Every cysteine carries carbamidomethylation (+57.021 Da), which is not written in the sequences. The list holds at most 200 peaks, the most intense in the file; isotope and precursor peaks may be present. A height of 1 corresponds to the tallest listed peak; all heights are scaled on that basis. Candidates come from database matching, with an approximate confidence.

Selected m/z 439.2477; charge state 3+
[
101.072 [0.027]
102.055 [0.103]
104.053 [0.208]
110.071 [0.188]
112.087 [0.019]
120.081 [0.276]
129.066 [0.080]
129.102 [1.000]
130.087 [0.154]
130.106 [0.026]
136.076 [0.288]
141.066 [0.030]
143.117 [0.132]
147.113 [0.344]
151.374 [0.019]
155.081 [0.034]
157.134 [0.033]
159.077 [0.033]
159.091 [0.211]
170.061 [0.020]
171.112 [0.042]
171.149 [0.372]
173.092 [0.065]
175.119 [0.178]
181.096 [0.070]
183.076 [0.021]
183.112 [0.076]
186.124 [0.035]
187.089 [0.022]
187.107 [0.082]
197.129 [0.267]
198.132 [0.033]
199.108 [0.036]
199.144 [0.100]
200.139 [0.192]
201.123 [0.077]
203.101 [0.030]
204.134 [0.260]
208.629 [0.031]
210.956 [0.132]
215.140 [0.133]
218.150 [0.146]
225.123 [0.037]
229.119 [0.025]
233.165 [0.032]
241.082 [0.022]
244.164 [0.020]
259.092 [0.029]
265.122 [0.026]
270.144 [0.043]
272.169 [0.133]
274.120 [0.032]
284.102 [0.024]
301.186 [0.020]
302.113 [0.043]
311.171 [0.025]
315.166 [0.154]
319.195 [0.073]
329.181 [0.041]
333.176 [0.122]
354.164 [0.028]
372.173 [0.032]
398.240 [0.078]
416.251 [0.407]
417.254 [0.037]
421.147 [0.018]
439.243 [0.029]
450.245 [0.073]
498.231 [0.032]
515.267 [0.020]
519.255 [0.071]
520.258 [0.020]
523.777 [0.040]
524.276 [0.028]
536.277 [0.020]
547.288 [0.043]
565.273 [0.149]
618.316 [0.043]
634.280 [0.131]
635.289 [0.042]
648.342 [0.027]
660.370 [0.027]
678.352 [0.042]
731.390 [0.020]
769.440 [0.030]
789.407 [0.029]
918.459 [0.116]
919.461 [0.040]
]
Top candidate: VVAKEELMPTAK (0.99)
Modifications: none
Calculated monoisotopic mass: 1314.7217 Da
Matched intensity: 48%
Backbone bonds with an ion: 10 of 11
Measured neutral mass: 1314.721 Da
Order not fixed by the main ion series: none
Fragment assignments: 129.102 y1-H2O+ | 416.251 y4+ | 171.149 a2+ | 147.113 y1+ | 104.053 Imm-M | 200.139 y2-H2O+ | 130.087 y1-NH3+ | 218.150 y2+ | 918.459 y8+ | 102.055 Imm-E | 199.144 b2+ | 398.240 y4-H2O+ | 201.123 y2-NH3+ | 319.195 y3+ | 547.288 y5+ | 270.144 int(PTA) | 329.181 int(AKE) | 919.461 y8+ isotope | 523.777 y9++ | 417.254 y4+ isotope | 372.173 int(EEL) | 208.629 y4++ | 769.440 b7+ | 439.243 parent+++ | 789.407 y7+ | 354.164 int(EEL-H2O) | 524.276 y9++ isotope | 660.370 y6+ | 130.106 y1-H2O+ isotope | 311.171 int(AKE-H2O) | 515.267 y9-NH3++ | 301.186 y3-H2O+

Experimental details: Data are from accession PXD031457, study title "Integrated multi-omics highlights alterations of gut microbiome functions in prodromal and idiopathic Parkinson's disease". Experimental condition: organism: human gut metagenome; material: feces. The enzyme used for digestion was trypsin. Measured on Q Exactive HF.